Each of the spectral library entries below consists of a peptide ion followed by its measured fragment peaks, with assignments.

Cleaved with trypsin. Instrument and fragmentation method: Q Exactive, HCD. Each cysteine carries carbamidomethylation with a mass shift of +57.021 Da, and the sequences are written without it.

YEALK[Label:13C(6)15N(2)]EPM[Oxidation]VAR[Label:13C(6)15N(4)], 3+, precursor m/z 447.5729
101.072:29, 102.056:74 = Imm-E, 110.072:106, 119.050:68, 120.081:95, 129.103:45, 136.076:1000 = Imm-Y, 137.104:62, 137.117:638, 143.118:25
147.044:55, 149.023:26, 155.128:83, 157.134:92, 173.092:44 = int. EA-CO, 173.129:24, 185.128:125 = y1, 201.087:68 = int. EA, 201.124:56, 202.087:58
248.151:44, 250.201:41 = int. LK[Label:13C(6)15N(2)], 256.167:25 = y2, 265.119:238 = a2, 293.113:64 = b2, 300.165:33 = y5²⁺, 355.235:34 = y3, 361.027:52, 400.740:23 = y7-CH4SO²⁺, 425.020:30
432.743:69 = y7²⁺, 450.282:46 = int. EALK[Label:13C(6)15N(2)], 524.800:33 = y9²⁺, 535.324:214 = y5-CH4SO, 599.322:163 = y5, 646.357:23, 664.368:78 = y6-CH4SO, 728.366:69 = y6, 800.478:64 = y7-CH4SO, 864.477:34 = y7
Confidence: 0.99

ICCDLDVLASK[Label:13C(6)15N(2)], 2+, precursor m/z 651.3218
110.072:183, 120.081:157, 129.102:66, 131.118:1000, 133.043:542 = Imm-C(cam), 136.076:170, 137.104:116, 137.117:297 = y1-H2O, 155.128:272 = y1, 157.134:351 = int. LA-CO
178.065:350, 185.128:387 = int. LA, 201.124:104, 224.149:120 = y2-H2O, 242.159:540 = y2, 246.127:333 = a2, 257.096:218, 274.122:562 = b2, 276.065:177 = int. CD, 313.197:528 = y3
321.069:166 = int. CC, 328.186:112 = int. LDV, 426.282:484 = y4, 436.095:303 = int. CCD, 443.213:141 = int. DLDV, 504.178:277 = int. CDLD, 525.349:288 = y5, 549.178:106 = b4, 586.273:122, 594.778:448 = y10²⁺
640.381:245 = y6, 645.283:113, 645.614:176, 645.944:214, 664.205:117, 753.462:246 = y7, 868.487:442 = y8, 1011.490:124 = y9-NH3, 1028.516:733 = y9, 1188.540:194 = y10
Confidence: 0.99